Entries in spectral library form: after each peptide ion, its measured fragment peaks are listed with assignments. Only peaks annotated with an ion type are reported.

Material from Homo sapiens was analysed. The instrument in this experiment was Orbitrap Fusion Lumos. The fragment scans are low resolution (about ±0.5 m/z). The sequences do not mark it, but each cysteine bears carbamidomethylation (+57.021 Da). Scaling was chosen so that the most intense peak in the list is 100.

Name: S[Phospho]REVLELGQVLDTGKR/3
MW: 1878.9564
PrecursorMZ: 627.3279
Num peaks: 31
175.1 12 y(1)
286.2 7 y(2)-NH3
296.2 7 a(2)
345.3 11 y(6)^2
394.8 11 y(7)^2
398.0 8 b(6)^2
433.7 14 b(8)-H3PO4^2
454.3 16 b(4)-H3PO4 or b(7)^2
458.7 7 y(8)^2
461.3 28 y(4)
482.7 11 b(8)^2
487.5 10 y(9)^2
497.9 13 b(9)-H3PO4^2
552.1 9 b(4)
567.4 15 b(5)-H3PO4
576.3 44 y(5)
594.7 100 prec-H3PO4^3
596.5 9 b(10)^2
661.4 9 b(12)-H3PO4^2
689.4 75 y(6)
696.4 31 b(6)-H3PO4
788.5 41 y(7)
794.3 34 b(6)
809.5 15 b(7)-H3PO4
907.6 9 b(7)
916.6 8 y(8)
964.5 8 b(8)
973.6 19 y(9)
994.6 27 b(9)-H3PO4
1092.6 16 b(9)
1093.7 10 b(9) M+1
Probability: 0.99

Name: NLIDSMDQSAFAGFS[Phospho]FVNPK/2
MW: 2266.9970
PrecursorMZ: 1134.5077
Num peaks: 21
200.2 80 a(2)
226.1 35 y(2)-H2O
228.1 100 b(2)
244.2 68 y(2)
313.1 23 a(3)
323.3 18 b(3)-H2O
341.2 57 b(3)
358.1 52 y(3)
359.1 18 y(3) M+1
526.4 25 b(5)-NH3
604.4 25 y(5)
657.4 24 b(6)-NH3
673.3 18 y(6)-H3PO4
771.2 18 y(6) or b(7)-H2O
820.4 22 y(7)-H3PO4
877.5 20 y(8)-H3PO4
948.7 31 y(9)-H3PO4
1046.6 19 y(9)
1095.6 48 y(10)-H3PO4
1096.6 26 y(10)-H3PO4 M+1
1166.7 21 y(11)-H3PO4
Probability: 0.99

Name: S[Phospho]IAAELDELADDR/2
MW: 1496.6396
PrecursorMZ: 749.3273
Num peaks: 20
175.2 43 y(1)
183.2 19 b(2)-H3PO4
253.1 26 a(2)
254.2 75 b(3)-H3PO4
281.1 38 b(2)
290.2 42 y(2)
325.3 26 b(4)-H3PO4
352.1 32 b(3)
405.2 18 b(4)-H2O or y(3)
454.3 50 b(5)-H3PO4
476.3 28 y(4)
589.4 28 y(5)
700.4 100 prec-H3PO4^2
718.4 29 y(6)
740.4 19 prec-H2O^2
833.4 72 y(7)
946.5 71 y(8)
1075.6 57 y(9)
1146.6 84 y(10)
1217.6 34 y(11)
Probability: 0.99

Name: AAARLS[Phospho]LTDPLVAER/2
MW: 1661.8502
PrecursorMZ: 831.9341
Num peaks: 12
175.2 5 y(1)
370.2 3 b(4)
552.4 5 b(6)-H3PO4
665.5 2 b(7)-H3PO4
684.5 32 y(6)
761.1 4 y(13)^2
783.0 100 prec-H3PO4^2
823.0 4 prec-H2O^2
881.5 19 b(9)-H3PO4
979.6 7 b(9)
1013.6 3 y(9)
1195.8 2 y(11)-H3PO4
Probability: 0.98